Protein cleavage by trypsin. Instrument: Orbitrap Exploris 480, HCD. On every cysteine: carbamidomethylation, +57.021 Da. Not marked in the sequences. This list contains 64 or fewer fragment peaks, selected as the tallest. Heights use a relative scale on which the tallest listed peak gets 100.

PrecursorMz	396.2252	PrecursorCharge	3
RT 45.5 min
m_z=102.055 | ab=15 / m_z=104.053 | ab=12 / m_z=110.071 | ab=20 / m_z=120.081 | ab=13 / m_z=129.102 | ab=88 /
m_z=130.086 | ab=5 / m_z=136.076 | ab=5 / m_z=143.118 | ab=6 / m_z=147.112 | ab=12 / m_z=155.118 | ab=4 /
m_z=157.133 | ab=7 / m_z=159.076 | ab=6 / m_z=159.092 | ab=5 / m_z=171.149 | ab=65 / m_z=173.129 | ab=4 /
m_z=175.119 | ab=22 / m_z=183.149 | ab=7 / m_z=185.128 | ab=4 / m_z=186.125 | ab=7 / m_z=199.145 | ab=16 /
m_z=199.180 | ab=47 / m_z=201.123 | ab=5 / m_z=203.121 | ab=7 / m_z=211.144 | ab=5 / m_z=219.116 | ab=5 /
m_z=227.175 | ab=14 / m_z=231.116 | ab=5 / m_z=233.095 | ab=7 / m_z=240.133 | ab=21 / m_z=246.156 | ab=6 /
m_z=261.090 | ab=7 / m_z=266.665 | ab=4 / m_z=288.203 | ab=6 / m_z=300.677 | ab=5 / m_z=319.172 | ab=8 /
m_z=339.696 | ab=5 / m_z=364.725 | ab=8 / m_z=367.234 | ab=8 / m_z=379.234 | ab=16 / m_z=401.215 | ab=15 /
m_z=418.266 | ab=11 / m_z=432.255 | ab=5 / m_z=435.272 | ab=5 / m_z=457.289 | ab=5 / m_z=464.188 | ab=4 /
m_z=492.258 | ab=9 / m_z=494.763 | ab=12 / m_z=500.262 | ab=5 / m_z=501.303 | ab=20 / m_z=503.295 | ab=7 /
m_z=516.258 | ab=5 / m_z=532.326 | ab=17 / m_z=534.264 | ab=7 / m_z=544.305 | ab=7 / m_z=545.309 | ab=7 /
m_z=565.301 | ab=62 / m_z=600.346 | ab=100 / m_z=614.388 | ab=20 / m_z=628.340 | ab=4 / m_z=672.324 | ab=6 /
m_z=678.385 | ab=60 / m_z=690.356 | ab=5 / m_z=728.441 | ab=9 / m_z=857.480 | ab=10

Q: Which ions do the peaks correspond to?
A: [(175.12, "y1 +R"), (319.17, "y3 +SG"), (432.26, "y4 +I"), (503.30, "y5 +A"), (600.35, "y6 +P"), (300.68, "y6^2"), (728.44, "y7 +K"), (364.73, "y7^2"), (857.48, "y8 +E"), (494.76, "y9^2 +M"), (544.31, "y10^2 +V"), (199.15, "b2 +VV"), (171.15, "a2"), (102.06, "immonium E"), (104.05, "immonium M")]

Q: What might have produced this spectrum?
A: VVMEKPAISGR
Conf.: 0.99
Close rivals: -

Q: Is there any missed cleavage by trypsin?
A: Count: 0.

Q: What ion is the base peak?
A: m/z 600.346 is identified as y6, representing the last 6 residues (PAISGR), charge 1+.